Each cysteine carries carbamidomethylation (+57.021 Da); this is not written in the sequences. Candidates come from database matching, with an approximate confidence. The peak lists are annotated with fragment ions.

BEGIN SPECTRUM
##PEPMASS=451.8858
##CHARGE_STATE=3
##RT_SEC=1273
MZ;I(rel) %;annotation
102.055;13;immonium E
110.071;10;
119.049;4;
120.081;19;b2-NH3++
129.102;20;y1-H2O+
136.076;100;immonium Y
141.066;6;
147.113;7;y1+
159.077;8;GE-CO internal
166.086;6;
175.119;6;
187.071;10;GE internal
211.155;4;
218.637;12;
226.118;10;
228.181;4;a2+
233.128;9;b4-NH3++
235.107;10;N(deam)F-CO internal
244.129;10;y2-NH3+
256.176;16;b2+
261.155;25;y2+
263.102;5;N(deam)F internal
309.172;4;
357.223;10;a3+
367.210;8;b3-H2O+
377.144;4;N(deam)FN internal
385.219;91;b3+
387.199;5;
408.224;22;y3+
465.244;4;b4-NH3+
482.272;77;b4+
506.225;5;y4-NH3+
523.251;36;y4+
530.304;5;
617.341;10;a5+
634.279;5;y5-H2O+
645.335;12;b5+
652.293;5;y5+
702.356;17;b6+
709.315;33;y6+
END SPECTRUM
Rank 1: RVEPYGEN(deam)FNK (prob. 0.98)
PTMs: deamidation on N8; Elemental formula: C60H88N16O20; Calculated mass: 1352.6361 Da; Mass error: -0.4 ppm; Intensity explained: 89%; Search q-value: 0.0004; From protein: Apolipoprotein A-IV (APOA4, P06727); Location: 306-316; Species: Homo sapiens; Measured neutral mass: 1352.636 Da; Residues the ladder does not order: R1-V2

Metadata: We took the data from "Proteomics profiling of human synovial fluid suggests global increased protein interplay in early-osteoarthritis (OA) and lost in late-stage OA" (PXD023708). Organism: Homo sapiens. Sample conditions: material: synovial fluid; clinical group: knee osteoarthritis. Digestion protease: trypsin. The mass spectrometer used was Q Exactive HF-X, with HCD as the fragmentation method.